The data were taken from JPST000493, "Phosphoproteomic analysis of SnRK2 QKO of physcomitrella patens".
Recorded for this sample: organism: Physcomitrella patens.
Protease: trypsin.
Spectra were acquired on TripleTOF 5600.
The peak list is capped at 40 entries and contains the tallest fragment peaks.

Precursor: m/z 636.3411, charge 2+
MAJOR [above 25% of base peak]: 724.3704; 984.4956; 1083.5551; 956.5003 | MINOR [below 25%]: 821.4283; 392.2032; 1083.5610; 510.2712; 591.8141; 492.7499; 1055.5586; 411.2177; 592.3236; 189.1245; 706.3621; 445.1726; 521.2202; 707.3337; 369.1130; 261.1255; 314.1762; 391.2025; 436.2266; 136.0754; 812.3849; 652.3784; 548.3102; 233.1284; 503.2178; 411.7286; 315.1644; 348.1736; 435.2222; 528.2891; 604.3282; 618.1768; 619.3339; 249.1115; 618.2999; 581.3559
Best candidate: RPAANVDPYVVA (very high, 99%)
PTMs: none; Molecular formula: C57H90N16O17; Explained intensity: 62%; Bond coverage: 6 of 11
What each peak is:
136.0754,imm Y
189.1245,y2
233.1284,internal PY-CO
261.1255,internal PY
411.2177,b8²⁺
492.7499,b9²⁺
510.2712,b5
548.3102,y5
591.8141,b11²⁺
592.3236,b6-NH3
706.3621,b7-H2O
724.3704,b7
821.4283,b8
956.5003,a9
984.4956,b9
1055.5586,a10
1083.5610,b10